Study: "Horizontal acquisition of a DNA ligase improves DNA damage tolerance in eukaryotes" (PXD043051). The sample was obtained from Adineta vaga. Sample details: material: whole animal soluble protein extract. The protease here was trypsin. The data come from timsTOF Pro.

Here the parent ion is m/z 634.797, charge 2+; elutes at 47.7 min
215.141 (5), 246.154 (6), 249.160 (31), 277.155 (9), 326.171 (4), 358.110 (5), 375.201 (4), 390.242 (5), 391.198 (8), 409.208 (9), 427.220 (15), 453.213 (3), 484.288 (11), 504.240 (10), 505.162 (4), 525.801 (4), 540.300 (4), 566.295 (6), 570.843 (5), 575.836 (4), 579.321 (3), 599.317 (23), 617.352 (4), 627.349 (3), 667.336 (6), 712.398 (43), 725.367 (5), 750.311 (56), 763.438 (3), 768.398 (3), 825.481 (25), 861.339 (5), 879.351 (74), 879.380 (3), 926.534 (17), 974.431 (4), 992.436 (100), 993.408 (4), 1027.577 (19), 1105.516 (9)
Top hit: YIIEDMEEAR (0.98)
Modifications: none; Formula: C54H85N13O20S; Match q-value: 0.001; Neutral mass: 1267.579 Da; Residues whose order the peaks leave open: D5-M6, A9-R10
What each peak is: 246.154 -> y2, 375.201 -> y3, 504.240 -> y4, 750.311 -> y6, 879.351 -> y7, 992.436 -> y8, 1105.516 -> y9, 277.155 -> b2, 390.242 -> b3, 861.339 -> y7-H2O, 974.431 -> y8-H2O, 249.160 -> a2, 505.162 -> int EDME